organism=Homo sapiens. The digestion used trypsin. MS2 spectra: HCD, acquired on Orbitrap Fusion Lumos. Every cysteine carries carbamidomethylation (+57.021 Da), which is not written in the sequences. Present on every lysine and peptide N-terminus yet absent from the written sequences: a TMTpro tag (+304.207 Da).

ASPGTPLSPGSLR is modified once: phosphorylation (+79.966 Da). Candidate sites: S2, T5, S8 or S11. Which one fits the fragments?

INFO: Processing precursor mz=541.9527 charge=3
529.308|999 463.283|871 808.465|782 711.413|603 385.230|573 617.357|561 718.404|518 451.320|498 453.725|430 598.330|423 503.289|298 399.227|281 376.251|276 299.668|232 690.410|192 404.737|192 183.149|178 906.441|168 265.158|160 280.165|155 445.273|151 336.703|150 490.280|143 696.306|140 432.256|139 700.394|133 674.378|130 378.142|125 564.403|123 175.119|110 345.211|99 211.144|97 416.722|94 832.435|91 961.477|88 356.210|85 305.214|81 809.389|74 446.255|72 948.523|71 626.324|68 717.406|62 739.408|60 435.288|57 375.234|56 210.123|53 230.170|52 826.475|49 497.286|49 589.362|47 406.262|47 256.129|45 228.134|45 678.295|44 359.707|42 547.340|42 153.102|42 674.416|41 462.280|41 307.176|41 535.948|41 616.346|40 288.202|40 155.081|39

Agreement with y8++ at 453.725, b5+ at 718.404 and y8+ at 906.441 is found for S8 but not for T5. The signal assigned to y5++ at 265.158, y4+ at 432.256 and y5+ at 529.308 is compatible with S8 and not with S11. Modification at S8 explains b2+ at 463.283, b4+ at 617.357 and b5+ at 718.404; modification at S2 does not. The peptide is ASPGTPLS[+79.9663]PGSLR, with the modification on S8.

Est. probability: 99%
Labelled peaks: 155.081: int(PG) | 175.119: y1+ | 183.149: int(PL-CO) | 211.144: int(PL) | 256.129: int(PGT) | 265.158: y5++ | 288.202: y2+ | 299.668: y6-H3PO4++ | 305.214: cleaved tag | 356.210: y7-H3PO4++ | 375.234: y3+ | 376.251: b1+ | 378.142: int(PLS[+79.9663]) | 404.737: y8-H3PO4++ | 432.256: y4+ | 435.288: a2+ | 445.273: b2-H2O+ | 453.725: y8++ | 463.283: b2+ | 529.308: y5+ | 535.948: p-H2O+++ | 589.362: a4+ | 598.330: y6-H3PO4+ | 617.357: b4+ | 678.295: y6-H2O+ | 690.410: a5+ | 696.306: y6+ | 700.394: b5-H2O+ | 711.413: y7-H3PO4+ | 718.404: b5+ | 808.465: y8-H3PO4+ | 809.389: y7+ | 906.441: y8+